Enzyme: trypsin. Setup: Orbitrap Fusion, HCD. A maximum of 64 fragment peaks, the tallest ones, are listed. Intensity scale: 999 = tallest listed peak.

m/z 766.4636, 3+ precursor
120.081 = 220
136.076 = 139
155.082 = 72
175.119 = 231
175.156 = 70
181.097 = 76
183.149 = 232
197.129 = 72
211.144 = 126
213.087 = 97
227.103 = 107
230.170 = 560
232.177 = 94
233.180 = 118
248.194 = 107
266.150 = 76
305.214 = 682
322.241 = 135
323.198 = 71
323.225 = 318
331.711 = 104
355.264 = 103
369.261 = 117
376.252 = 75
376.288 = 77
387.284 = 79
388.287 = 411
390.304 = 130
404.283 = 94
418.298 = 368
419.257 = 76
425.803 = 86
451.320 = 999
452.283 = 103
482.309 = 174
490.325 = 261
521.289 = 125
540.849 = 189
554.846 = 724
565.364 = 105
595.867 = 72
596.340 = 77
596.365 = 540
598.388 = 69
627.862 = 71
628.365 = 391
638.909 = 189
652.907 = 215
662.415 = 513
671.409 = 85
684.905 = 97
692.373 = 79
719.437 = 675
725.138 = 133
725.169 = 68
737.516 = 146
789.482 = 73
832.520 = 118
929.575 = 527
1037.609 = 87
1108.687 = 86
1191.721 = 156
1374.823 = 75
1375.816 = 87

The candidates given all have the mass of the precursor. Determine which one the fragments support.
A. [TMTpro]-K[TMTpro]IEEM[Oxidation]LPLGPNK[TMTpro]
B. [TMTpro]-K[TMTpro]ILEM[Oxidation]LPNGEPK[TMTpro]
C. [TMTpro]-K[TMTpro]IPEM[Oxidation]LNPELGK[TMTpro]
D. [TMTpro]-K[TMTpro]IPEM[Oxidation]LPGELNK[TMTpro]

[TMTpro]-K[TMTpro]IEEM[Oxidation]LPLGPNK[TMTpro], labeled A. Matched b and y ions stand at 15 for A, 4 for B, 4 for C and 5 for D.

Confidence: 99%
Matched peaks: 451.32: y1; 565.36: y2; 662.42: y3; 331.71: y3++; 719.44: y4; 832.52: y5; 929.58: y6; 737.52: b1; 369.26: b1++; 425.80: b2++; 490.33: b3++; 1108.69: b4; 554.85: b4++; 628.37: b5++; 684.91: b6++; 323.20: y3-NH3++; 1191.72: b5-CH4SO; 305.21: tag ion